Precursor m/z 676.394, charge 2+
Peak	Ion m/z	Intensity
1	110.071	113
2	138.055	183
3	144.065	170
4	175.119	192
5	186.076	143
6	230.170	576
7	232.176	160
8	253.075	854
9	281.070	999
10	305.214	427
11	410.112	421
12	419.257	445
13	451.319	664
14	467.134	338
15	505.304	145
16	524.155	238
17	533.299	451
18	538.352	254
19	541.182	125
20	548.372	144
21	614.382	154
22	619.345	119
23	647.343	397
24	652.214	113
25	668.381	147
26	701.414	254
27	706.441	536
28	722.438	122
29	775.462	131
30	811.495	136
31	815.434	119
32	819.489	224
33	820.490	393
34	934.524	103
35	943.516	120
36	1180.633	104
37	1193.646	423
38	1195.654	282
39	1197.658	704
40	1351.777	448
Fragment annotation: 451.319 [y1 +K(+304.21)] | 538.352 [y2 +S] | 722.438 [y4 +PS] | 819.489 [y5 +P] | 419.257 [b1 +(+304.21)-N] | 533.299 [b2 +N] | 505.304 [a2] | 1351.777 [prec] | 305.214 [cleaved tag]
Proposed peptide: (+304.21)-NNPPSSK(+304.21)
Posterior probability: 0.99
Modified residues: a TMTpro tag on the N-terminus and a TMTpro tag on K7; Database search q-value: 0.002; Protein's organism: Mus musculus; Observed mass: 1350.773 Da; Order taken from the database: P4-S5

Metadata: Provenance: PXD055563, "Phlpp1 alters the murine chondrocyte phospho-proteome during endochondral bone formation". The sample material stems from Mus musculus. Recorded for this sample: material: chondrocytes; extract: total protein (unenriched); fraction: 05. The sample was digested using trypsin. Spectra were acquired on Orbitrap Fusion Lumos.